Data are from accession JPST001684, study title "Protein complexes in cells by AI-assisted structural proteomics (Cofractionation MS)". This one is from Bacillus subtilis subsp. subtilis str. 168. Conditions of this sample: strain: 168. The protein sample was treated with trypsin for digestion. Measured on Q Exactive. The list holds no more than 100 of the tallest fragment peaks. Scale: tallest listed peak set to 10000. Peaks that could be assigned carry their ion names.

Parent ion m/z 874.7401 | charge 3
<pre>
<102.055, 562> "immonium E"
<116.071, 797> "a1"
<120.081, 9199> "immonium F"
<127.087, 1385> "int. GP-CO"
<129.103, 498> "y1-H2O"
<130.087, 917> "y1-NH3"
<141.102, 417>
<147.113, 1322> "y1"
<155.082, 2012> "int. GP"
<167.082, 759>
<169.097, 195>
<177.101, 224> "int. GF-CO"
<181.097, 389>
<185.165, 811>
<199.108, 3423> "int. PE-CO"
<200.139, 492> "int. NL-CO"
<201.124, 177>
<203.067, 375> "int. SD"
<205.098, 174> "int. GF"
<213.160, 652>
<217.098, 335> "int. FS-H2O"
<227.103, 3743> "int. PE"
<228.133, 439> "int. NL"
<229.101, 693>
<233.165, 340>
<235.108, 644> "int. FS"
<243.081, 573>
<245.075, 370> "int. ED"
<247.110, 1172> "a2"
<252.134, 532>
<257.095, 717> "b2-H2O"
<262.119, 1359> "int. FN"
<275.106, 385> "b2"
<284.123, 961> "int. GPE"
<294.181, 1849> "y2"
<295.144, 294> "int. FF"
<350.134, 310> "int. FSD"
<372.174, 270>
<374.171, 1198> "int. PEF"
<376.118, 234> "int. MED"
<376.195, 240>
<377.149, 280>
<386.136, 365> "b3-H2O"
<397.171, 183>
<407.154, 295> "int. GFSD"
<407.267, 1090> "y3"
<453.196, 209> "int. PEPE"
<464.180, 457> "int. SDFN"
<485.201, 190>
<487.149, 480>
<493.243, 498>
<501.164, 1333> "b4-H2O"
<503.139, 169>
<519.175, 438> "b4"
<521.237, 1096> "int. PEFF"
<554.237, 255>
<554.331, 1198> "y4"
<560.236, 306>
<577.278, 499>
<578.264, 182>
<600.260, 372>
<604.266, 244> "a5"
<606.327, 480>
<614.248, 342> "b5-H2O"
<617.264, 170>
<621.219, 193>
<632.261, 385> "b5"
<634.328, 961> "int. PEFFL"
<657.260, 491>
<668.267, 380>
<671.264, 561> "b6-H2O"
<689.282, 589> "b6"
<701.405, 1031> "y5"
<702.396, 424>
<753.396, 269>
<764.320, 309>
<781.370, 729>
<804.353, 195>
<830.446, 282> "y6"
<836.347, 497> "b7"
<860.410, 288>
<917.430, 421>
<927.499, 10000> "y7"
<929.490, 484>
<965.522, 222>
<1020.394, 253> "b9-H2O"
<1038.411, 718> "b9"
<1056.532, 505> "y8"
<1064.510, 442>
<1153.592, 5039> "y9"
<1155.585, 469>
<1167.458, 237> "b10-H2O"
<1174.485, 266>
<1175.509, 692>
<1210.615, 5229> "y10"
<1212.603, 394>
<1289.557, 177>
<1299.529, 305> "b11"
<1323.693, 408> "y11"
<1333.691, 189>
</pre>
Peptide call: E[Methyl]MEDLGFSDFNLGPEPEFFLFK
Reliability: more likely than not, 80%
Next best: EME[Methyl]DLGFSDFNLGPEPEFFLFK (less likely, 10%)
Taxon: Bacillus subtilis; Neutral mass: 2621.198 Da